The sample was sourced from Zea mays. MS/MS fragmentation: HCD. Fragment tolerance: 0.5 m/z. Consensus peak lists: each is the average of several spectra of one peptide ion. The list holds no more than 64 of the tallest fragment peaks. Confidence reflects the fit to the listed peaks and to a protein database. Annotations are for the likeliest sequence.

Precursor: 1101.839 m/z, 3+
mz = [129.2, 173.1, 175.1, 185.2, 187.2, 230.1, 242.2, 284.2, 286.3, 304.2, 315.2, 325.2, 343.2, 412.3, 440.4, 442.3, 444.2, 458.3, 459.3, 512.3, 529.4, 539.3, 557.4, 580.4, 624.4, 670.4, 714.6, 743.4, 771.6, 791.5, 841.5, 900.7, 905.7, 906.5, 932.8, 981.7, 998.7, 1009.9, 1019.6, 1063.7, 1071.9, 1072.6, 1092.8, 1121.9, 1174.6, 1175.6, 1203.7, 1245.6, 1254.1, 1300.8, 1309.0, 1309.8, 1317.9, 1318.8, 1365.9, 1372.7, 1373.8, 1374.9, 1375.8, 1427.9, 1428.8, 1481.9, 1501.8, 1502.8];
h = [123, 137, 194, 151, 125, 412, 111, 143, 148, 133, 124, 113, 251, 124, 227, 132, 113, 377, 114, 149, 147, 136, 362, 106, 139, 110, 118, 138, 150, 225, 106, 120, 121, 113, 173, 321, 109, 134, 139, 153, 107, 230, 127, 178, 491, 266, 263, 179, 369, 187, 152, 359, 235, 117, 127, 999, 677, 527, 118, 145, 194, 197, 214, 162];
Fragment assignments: 1372.7 y11 | 1373.8 y11 isotope | 1174.6 y9 | 230.1 b3 | 458.3 b5 | 557.4 b6 | 1175.6 y9 isotope | 343.2 b4 | 1317.9 y21^2+ | 1501.8 y12 | 175.1 y1 | 1121.9 y18^2+ | 1502.8 y12 isotope | 286.3 y2-H2O | 529.4 a6 | 743.4 y5 | 173.1 b2 | 539.3 b6-H2O or y8^2+ | 304.2 y2 | 905.7 y15^2+ | 459.3 b5 isotope | 325.2 b4-H2O | 906.5 y6 | 670.4 b7 | 998.7 y16^2+ | 1071.9 y17^2+ | 580.4 y4
Peptide: DGGLDVIQTYVFWNGHEPTPGNYYFEER
Certainty: 0.99
PTMs: none
Formula: C152H207N37O47
Calculated mass: 3302.4945 Da
Matched intensity: 50%
Cleavages seen: 18 of 27
Residues whose order the peaks leave open: D1-G2, Q8-Y10, N14-H16, P18-T19, P20-N22, F25-E26